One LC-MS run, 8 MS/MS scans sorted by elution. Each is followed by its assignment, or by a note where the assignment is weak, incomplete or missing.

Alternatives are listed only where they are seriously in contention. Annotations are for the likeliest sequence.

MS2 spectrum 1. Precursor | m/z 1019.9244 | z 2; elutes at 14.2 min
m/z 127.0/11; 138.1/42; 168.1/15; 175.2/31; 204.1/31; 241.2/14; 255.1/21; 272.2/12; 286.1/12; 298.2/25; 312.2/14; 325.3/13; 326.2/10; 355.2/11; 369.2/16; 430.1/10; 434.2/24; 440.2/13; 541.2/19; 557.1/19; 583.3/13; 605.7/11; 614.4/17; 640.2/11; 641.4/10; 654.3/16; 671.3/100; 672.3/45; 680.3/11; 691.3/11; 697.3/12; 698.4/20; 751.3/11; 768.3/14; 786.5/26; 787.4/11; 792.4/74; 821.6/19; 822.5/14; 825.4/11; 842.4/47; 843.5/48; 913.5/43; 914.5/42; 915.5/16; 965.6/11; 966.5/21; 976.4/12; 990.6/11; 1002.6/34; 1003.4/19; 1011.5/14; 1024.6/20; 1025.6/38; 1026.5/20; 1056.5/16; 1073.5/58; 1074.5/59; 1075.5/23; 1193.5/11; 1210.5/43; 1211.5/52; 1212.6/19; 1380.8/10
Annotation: 671.3 (y(9)+) | 1074.5 (y(13)+) | 1211.5 (y(14)+) | 843.5 (y(11)+) | 672.3 (y(9)+ isotope) | 175.2 (y(1)+) | 786.5 (y(10)+) | 1075.5 (y(13)+ isotope) | 698.4 (b(11)-NH3+) | 1212.6 (y(14)+ isotope) | 614.4 (y(8)+) | 369.2 (y(4)-NH3+) | 768.3 (y(10)-H2O+) | 312.2 (y(3)-NH3+) | 325.3 (b(5)-H2O+) | 440.2 (b(7)-NH3+) | 697.3 (b(11)-H2O+) | 272.2 (y(2)+) | 286.1 (b(4)+) | 787.4 (y(10)+ isotope) | 825.4 (y(11)-H2O+) | 965.6 (b(13)+) | 691.3 (y(16)++) | 640.2 (b(10)-H2O+)
Top candidate: NGGGGGGGGSGLHC(cam)AGN(deam)GGGGGGGPR, toss-up, 60% or N(deam)GGGGGGGGSGLHC(cam)AGNGGGGGGGPR, long shot, 5% or none of these, long shot, 35%

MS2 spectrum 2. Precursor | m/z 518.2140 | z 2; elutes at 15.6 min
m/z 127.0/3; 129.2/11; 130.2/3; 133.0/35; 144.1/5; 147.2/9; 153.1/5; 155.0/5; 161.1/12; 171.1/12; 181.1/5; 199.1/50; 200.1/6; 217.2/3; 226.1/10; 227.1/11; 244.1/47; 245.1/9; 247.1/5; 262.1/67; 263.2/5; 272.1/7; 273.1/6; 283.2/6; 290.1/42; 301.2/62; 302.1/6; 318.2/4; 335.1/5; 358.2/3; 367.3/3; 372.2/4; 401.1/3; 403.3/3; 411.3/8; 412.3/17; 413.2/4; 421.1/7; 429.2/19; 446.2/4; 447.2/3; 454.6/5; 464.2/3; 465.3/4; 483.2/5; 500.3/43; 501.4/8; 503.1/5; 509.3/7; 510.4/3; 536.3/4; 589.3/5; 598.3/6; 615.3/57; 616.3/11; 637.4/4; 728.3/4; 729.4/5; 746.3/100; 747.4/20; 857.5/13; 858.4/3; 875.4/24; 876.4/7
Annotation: 746.3 (y(7)+) | 262.1 (a(2)+) | 301.2 (y(3)+) | 615.3 (y(6)+) | 244.1 (y(2)+) | 500.3 (y(5)+) | 290.1 (b(2)+) | 133.0 (a(1)+) | 875.4 (y(8)+) | 747.4 (y(7)+ isotope) | 429.2 (y(4)+) | 412.3 (y(4)-NH3+) | 857.5 (y(8)-H2O+) | 616.3 (y(6)+ isotope) | 227.1 (y(2)-NH3+) | 226.1 (y(2)-H2O+) | 147.2 (y(1)+) | 501.4 (y(5)+ isotope) | 272.1 (b(2)-H2O+) | 876.4 (y(8)+ isotope) | 421.1 (b(3)+) | 283.2 (y(3)-H2O+) | 598.3 (y(6)-NH3+) | 729.4 (y(7)-NH3+) | 413.2 (y(4)-NH3+ isotope) | 728.3 (y(7)-H2O+) | 536.3 (b(4)+)
Top candidate: C(cam)EMDAQGPK, near certain, 99%
Monoisotopic mass: 1034.4161 Da
Mass error: -2.6 ppm
Species: Homo sapiens

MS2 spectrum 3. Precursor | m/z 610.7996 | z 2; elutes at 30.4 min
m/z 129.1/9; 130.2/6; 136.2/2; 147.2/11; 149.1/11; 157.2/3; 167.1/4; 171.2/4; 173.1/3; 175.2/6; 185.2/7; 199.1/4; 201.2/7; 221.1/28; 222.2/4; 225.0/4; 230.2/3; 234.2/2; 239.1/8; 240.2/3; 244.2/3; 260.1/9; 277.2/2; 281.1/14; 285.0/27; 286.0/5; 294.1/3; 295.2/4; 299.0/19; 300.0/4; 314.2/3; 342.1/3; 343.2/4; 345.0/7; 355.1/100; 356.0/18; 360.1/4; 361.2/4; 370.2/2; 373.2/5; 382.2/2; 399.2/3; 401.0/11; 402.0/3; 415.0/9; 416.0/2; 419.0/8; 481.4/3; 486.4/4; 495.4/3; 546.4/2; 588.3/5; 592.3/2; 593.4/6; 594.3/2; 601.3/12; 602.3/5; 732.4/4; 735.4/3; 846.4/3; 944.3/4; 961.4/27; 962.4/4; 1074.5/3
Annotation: 355.1 (b(3)-H2O+) | 961.4 (b(8)+) | 356.0 (b(3)-H2O+ isotope) | 601.3 (b(5)+) | 147.2 (y(1)+) | 260.1 (y(2)+) | 129.1 (a(1)+ or y(1)-H2O+) | 373.2 (b(3)+) | 732.4 (b(6)+) | 486.4 (b(4)+) | 944.3 (b(8)-NH3+) | 962.4 (b(8)+ isotope) | 846.4 (b(7)+) | 244.2 (b(2)+) | 735.4 (y(6)+) | 1074.5 (b(9)+)
Top candidate: RSEIDMNDIK, near certain, 99%
Monoisotopic mass: 1219.5867 Da
Mass error: -1.7 ppm
Species: Homo sapiens

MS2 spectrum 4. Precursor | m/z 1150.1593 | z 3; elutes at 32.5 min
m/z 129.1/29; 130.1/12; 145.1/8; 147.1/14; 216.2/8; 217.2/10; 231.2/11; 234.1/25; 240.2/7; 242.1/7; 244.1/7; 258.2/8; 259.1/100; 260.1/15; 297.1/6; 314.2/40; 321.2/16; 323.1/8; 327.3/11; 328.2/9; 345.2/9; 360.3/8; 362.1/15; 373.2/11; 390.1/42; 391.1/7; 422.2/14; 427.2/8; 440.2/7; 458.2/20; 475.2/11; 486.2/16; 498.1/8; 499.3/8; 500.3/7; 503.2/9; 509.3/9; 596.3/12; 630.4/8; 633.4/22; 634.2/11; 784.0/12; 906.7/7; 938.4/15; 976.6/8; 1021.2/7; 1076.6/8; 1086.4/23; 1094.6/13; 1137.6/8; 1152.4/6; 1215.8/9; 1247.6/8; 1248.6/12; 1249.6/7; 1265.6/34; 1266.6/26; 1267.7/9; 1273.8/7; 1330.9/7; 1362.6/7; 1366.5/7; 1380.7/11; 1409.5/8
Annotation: 259.1 (b(3)+) | 390.1 (b(4)+) | 1265.6 (y(13)+) | 129.1 (y(1)-H2O+) | 1266.6 (y(13)+ isotope) | 234.1 (y(2)+) | 633.4 (y(13)++) | 486.2 (b(5)-NH3+) | 321.2 (y(3)+) | 362.1 (a(4)+) | 938.4 (y(10)+) | 422.2 (y(4)+) | 147.1 (y(1)+) | 1094.6 (y(11)+ or y(21)++) | 596.3 (y(6)+) | 784.0 (y(16)++) | 1248.6 (y(13)-NH3+) | 475.2 (a(5)+) | 1380.7 (y(14)+) | 373.2 (b(4)-NH3+) | 231.2 (a(3)+) | 217.2 (y(2)-NH3+) | 503.2 (b(5)+) | 509.3 (y(5)+) | 145.1 (b(2)+) | 976.6 (b(18)-H2O++) | 216.2 (y(2)-H2O+) | 1076.6 (y(11)-H2O+) | 1409.5 (y(27)++) | 1330.9 (y(25)++) | 1362.6 (y(14)-H2O+) | 1021.2 (y(20)++) | 1273.8 (y(24)++) | 1249.6 (y(13)-NH3+ isotope) | 242.1 (b(3)-NH3+) | 391.1 (b(4)+ isotope)
Top candidate: SGNMIQSANDKN(deam)FDDEDSVDGNRPSSASSTSSK, toss-up, 45% or SGNMIQSAN(deam)DKNFDDEDSVDGNRPSSASSTSSK, long shot, 20% or SGNMIQSANDKNFDDEDSVDGN(deam)RPSSASSTSSK, long shot, 5% or none of these, long shot, 30%

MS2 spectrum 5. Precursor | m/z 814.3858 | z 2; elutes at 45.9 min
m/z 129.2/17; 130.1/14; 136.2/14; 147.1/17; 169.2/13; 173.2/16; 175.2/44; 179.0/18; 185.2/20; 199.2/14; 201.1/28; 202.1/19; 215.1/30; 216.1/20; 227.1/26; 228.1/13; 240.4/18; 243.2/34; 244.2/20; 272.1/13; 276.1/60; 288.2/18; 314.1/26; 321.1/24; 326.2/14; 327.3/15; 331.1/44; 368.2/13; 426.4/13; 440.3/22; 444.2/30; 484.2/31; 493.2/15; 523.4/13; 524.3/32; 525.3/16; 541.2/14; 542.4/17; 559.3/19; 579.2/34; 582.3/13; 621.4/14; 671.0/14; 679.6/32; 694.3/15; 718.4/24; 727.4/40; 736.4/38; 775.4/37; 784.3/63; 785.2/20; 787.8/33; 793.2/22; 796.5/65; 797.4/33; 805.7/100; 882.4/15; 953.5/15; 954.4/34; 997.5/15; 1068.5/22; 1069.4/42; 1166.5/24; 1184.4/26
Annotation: 805.7 (precursor-H2O++) | 175.2 (y(1)+) | 1069.4 (b(9)+) | 727.4 (b(12)++) | 954.4 (b(8)+) | 243.2 (b(2)+) | 215.1 (a(2)+) | 444.2 (y(3)+) | 314.1 (a(3)+) | 1184.4 (b(10)+) | 1166.5 (b(10)-H2O+) | 559.3 (y(4)+) | 288.2 (y(2)+) | 493.2 (b(4)+) | 426.4 (y(3)-H2O+)
Top candidate: ELVEFAQDDDRLR and a sodium ion in place of a proton (+21.982 Da), position not fixed by the fragments, very likely, 90%
Species: Homo sapiens

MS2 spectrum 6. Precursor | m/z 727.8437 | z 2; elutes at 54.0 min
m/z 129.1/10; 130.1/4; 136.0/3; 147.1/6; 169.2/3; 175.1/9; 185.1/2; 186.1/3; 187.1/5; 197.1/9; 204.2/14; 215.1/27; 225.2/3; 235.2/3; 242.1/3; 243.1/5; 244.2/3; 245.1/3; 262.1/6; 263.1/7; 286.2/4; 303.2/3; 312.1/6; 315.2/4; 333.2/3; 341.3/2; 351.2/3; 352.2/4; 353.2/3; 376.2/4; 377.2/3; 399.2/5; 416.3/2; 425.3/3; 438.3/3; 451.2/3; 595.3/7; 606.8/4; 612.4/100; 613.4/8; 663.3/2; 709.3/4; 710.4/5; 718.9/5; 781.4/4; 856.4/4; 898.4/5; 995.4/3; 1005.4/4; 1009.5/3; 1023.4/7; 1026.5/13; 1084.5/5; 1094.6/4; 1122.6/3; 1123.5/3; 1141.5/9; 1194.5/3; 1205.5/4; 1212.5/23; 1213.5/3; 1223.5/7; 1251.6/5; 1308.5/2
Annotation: 215.1 (a(2)+) | 1212.5 (y(11)+) | 204.2 (y(2)+) | 1026.5 (y(9)+) | 129.1 (y(1)-H2O+) | 1141.5 (y(10)+) | 1023.4 (b(9)+) | 1223.5 (a(11)+) | 147.1 (y(1)+) | 243.1 (b(2)+) | 718.9 (precursor-H2O++) | 1251.6 (b(11)+) | 187.1 (y(2)-NH3+) | 286.2 (a(3)+) | 1005.4 (b(9)-H2O+) | 606.8 (y(11)++) | 856.4 (y(7)+) | 315.2 (y(3)-H2O+) | 1213.5 (y(11)+ isotope) | 1009.5 (y(9)-NH3+) | 1122.6 (b(10)+) | 186.1 (y(2)-H2O+) | 225.2 (b(2)-H2O+) | 333.2 (y(3)+) | 1194.5 (y(11)-H2O+) | 1308.5 (b(12)+) | 663.3 (y(12)++)
Top candidate: EIADGLC(cam)LEVEGK, carrying a sodium ion in place of a proton (+21.982 Da) at an undetermined site, very likely, 90%
Species: Homo sapiens

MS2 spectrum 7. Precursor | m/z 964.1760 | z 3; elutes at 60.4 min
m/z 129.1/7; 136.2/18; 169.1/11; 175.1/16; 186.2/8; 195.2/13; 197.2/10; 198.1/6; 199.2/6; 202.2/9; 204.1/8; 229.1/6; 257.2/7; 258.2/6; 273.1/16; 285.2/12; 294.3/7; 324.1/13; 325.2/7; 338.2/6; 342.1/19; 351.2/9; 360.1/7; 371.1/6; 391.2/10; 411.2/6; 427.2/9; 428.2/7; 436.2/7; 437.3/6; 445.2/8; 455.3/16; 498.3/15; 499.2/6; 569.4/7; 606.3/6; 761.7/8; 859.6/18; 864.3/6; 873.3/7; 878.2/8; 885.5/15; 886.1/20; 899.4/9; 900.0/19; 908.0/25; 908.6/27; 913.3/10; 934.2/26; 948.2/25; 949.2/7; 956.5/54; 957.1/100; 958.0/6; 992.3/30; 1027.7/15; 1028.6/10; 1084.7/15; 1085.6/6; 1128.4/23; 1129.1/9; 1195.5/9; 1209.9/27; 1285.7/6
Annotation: 956.5 (y(8)+) | 992.3 (y(16)++) | 908.6 (b(8)+) | 136.2 (imm. Y) | 175.1 (y(1)+) | 498.3 (y(4)-H2O+) | 1084.7 (y(9)+) | 202.2 (y(3)++ or b(3)-H2O++) | 878.2 (y(14)++) | 1085.6 (y(9)+ isotope) | 411.2 (b(7)++)
Top candidate: EKYESLASDLLEWIEQTIIILNNR, long shot, 30% or none of these, likely, 70%

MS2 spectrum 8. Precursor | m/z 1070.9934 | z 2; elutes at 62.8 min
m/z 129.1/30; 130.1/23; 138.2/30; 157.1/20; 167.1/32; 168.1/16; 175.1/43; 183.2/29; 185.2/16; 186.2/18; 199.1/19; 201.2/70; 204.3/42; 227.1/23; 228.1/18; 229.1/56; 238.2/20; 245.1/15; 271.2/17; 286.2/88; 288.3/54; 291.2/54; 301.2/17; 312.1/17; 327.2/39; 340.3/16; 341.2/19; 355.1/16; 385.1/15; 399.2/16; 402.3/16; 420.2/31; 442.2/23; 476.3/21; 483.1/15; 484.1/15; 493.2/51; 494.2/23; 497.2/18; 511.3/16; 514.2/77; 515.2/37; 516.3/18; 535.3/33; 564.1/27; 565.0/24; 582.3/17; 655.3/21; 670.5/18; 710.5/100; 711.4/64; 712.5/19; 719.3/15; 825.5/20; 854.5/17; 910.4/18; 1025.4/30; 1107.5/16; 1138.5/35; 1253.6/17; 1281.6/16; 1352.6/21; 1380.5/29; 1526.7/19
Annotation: 286.2 (b(3)+) | 201.2 (a(2)+) | 229.1 (b(2)+) | 291.2 (y(3)+) | 204.3 (y(2)+) | 535.3 (y(5)+) | 420.2 (y(4)+) | 1025.4 (b(10)+) | 129.1 (y(1)-H2O+) | 1380.5 (b(14)+) | 1352.6 (a(14)+) | 1526.7 (y(15)+) | 186.2 (y(2)-H2O+) | 1253.6 (y(12)+) | 399.2 (b(4)+)
Top candidate: DLGLSESGEDVNAAILDESGK with a sodium ion in place of a proton (+21.982 Da); the site is not settled, very likely, 90%
Species: Homo sapiens

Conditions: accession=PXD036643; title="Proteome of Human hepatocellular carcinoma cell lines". The origin of the sample is Homo sapiens. Experimental condition: run type: fraction series; strain: HCCLM3; material: cultured cells; health: hepatocellular carcinoma; medium: DMEM with 10% fetal bovine serum; extract: whole-cell lysate tryptic peptides, high-pH reversed-phase fractionated; fraction: 1. Digestion was done with trypsin. Acquisition: HCD on Q Exactive HF. Fragment masses are of low resolution, good to about 0.5 m/z.